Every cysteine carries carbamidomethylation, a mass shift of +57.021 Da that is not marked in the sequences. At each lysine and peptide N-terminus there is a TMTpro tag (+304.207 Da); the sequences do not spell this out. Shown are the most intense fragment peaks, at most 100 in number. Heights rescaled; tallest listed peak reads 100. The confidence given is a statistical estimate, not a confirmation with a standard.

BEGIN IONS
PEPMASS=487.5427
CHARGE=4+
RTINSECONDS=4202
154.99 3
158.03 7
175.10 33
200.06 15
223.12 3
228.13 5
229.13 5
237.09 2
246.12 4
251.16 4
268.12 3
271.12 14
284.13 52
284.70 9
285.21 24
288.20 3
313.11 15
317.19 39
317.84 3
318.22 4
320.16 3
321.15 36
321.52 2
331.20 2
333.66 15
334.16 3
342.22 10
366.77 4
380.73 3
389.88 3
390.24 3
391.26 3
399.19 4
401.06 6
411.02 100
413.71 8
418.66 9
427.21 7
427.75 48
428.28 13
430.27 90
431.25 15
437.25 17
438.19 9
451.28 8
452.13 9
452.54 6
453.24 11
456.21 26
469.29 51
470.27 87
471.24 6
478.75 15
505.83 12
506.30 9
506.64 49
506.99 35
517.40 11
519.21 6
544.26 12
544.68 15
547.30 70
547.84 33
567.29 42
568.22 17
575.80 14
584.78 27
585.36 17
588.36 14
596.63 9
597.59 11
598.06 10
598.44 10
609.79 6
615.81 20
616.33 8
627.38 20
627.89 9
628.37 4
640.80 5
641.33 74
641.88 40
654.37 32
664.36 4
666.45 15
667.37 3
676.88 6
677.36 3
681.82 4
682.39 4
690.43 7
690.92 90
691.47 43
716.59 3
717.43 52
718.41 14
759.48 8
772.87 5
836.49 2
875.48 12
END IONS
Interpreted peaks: y1 +R (175.10) | y2 +A (246.12) | y3 +A (317.19) | y4 +L (430.27) | y5 +H (567.29) | y5++ (284.13) | y6 +V (666.45) | y6++ (333.66) | y8++ +GI (418.66) | y9++ +T (469.29) | y11++ +GV (547.30) | y12++ +H (615.81) | y12+++ (411.02) | b2 +VL (517.40) | b3 +A (588.36) | b4 +E (717.43) | b5++ +H (427.75) | b6++ +G (456.21) | b7++ +V (505.83) | b9++ +TG (584.78) | b10++ +I (641.33) | b11++ +V (690.92) | b12++ +H (759.48) | b12+++ (506.64) | y2-H2O (228.13) | b9-H2O++ (575.80) | y4 isotope (431.25) | y5 isotope (568.22) | y6 isotope (667.37) | b4 isotope (718.41)
Match: VLAEHGVTGIVHLAAR (99%)
Modifications: only the fixed ones
Elemental formula: C81[13C]7H148N24[15N]2O23
Monoisotopic mass: 1946.1386 Da
Backbone bonds with an ion: 14 of 15
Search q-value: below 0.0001
Measured neutral mass: 1946.142 Da

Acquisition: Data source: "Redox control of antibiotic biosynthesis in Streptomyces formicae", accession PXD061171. The origin of the sample is Streptomyces formicae. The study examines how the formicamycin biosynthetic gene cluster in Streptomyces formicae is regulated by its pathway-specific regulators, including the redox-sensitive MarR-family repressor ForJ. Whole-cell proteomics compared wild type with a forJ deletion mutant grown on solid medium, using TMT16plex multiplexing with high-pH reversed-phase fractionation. The sample: material: whole-cell biomass; medium: SFM agar; time: 5 days growth. Proteins were digested with trypsin. Acquisition details: instrument Orbitrap Eclipse, fragmentation CID. The fragment scans are low resolution (about ±0.5 m/z).